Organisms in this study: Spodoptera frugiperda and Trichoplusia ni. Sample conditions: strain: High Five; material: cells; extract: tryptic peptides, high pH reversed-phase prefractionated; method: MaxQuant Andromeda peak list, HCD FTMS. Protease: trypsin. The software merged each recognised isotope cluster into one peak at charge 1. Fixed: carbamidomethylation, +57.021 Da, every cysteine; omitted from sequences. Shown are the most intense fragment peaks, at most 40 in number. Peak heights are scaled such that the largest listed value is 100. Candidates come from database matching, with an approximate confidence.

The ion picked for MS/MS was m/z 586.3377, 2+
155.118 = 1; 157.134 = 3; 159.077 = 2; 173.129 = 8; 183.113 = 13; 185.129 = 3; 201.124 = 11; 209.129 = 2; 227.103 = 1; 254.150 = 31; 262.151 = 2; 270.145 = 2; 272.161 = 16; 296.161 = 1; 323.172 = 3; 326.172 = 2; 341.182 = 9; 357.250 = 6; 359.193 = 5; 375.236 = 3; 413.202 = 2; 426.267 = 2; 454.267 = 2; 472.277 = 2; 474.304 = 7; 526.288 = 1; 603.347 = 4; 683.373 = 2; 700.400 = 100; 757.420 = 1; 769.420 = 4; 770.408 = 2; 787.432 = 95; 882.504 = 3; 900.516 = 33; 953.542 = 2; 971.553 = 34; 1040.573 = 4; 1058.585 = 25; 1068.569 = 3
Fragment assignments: 262.151 = y2 +SR; 375.236 = y3 +I; 474.304 = y4 +V; 603.347 = y5 +E; 700.400 = y6 +P; 787.432 = y7 +S; 900.516 = y8 +L; 971.553 = y9 +A; 1058.585 = y10 +S; 201.124 = b2 +LS; 272.161 = b3 +A; 472.277 = b5 +LS; 683.373 = y6-NH3; 769.420 = y7-H2O; 770.408 = y7-NH3; 882.504 = y8-H2O; 953.542 = y9-H2O; 1040.573 = y10-H2O; 183.113 = b2-H2O; 254.150 = b3-H2O; 454.267 = b5-H2O; 173.129 = a2; 157.134 = internal AL-CO; 159.077 = internal SA; 185.129 = internal AL; 227.103 = internal PE; 326.172 = internal PEV; 359.193 = internal SALS; 413.202 = internal SPEV; 526.288 = internal PEVIS
Rank 1: LSALSPEVISR - confident
Elemental formula: C51H90N14O17 | Precursor error: +0.0 ppm | Matched intensity: 94% | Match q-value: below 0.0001